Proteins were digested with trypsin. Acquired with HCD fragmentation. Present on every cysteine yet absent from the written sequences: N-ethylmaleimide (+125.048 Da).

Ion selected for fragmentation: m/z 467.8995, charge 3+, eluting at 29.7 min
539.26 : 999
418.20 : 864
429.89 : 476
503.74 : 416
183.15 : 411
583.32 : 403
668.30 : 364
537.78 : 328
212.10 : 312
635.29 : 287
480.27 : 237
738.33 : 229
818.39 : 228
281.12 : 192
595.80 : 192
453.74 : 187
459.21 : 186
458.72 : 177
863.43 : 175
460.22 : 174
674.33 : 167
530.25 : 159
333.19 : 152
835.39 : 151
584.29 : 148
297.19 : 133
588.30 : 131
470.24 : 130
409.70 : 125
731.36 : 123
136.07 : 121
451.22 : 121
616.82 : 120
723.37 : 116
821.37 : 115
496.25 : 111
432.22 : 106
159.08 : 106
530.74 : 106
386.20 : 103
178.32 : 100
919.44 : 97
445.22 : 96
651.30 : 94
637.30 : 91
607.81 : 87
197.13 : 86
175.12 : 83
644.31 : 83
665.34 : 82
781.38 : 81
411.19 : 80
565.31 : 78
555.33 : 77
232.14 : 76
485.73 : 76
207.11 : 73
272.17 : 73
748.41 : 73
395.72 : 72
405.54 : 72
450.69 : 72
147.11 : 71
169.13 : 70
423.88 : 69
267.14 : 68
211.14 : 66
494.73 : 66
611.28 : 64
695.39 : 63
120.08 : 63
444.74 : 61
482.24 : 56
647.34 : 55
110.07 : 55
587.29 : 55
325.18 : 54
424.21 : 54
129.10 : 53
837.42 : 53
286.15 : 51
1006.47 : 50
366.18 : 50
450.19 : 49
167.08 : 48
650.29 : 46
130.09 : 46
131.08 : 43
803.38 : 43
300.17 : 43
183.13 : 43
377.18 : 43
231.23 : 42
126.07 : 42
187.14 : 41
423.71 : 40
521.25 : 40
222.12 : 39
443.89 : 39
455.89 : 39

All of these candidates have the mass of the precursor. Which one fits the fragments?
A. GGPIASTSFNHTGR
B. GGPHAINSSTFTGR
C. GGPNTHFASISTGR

It is A, GGPIASTSFNHTGR. Matching the b and y ions to the spectrum gives 18 for A, 10 for B and 6 for C.

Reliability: 0.99
Interpreted peaks:
* 110.07 = H immonium
* 120.08 = F immonium
* 175.12 = y1
* 212.10 = b3
* 232.14 = y2
* 297.19 = a4
* 325.18 = b4
* 333.19 = y3
* 366.18 = y6^2
* 409.70 = y7^2
* 429.89 = y12^3
* 450.19 = internal TSFN
* 451.22 = y8-H2O^2
* 460.22 = y8^2
* 470.24 = y4
* 494.73 = y9-H2O^2
* 503.74 = y9^2
* 530.25 = y10-H2O^2
* 530.74 = y10-NH3^2
* 539.26 = y10^2
* 584.29 = y5
* 587.29 = y11-NH3^2
* 595.80 = y11^2
* 644.31 = y12^2
* 731.36 = y6
* 818.39 = b9
* 919.44 = y8
* 1006.47 = y9